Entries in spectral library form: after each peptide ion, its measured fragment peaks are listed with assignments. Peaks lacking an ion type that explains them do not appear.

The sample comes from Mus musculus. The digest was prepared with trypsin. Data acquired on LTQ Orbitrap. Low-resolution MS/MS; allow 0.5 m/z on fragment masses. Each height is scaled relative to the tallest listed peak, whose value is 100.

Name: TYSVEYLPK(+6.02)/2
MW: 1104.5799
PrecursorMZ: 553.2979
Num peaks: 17
237.2 32 a2
250.3 7 y2
265.1 27 b2
363.3 3 y3
412.4 3 y7-H2O^2
433.0 5 b4-H2O
509.2 3 y4-NH3
510.3 1 y4-NH3 13C
526.2 4 y4
544.1 100 precursor-H2O^2
655.2 10 y5
754.2 9 y6
823.2 9 y7-H2O
838.1 7 b7-H2O
841.4 84 y7
842.3 1 y7 13C
856.3 5 b7
Assignment confidence: 99%

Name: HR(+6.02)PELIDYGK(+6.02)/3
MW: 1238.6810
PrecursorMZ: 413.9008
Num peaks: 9
210.2 5 y2
320.3 7 b5^2
373.2 49 y3
377.1 19 b6^2
434.3 100 b7^2
488.4 7 y4
516.0 5 b8^2
526.4 6 b4
544.4 12 b9^2
Assignment confidence: 99%

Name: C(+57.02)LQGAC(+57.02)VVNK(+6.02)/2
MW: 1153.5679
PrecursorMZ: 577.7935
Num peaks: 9
246.1 7 a2
366.2 9 y3
402.1 12 b3
568.5 100 precursor-H2O^2
625.3 6 y5
753.4 17 y7
789.2 8 b7
881.3 14 y8
888.2 8 b8
Assignment confidence: 99%

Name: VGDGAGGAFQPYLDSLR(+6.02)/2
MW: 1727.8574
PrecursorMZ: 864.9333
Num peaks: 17
381.4 22 y3
496.3 28 y4 or b7-H2O
567.3 28 b8-H2O
585.3 13 b8
714.4 37 b9-H2O
732.3 20 b9
842.4 100 b10-H2O
856.1 38 precursor-H2O^2
869.5 17 y7
980.6 20 y8-NH3
997.6 71 y8
1144.7 96 y9
1215.5 22 b13-H2O or y10
1233.6 13 b13
1272.7 30 y11
1329.8 54 y12
1348.7 12 b14
Assignment confidence: 99%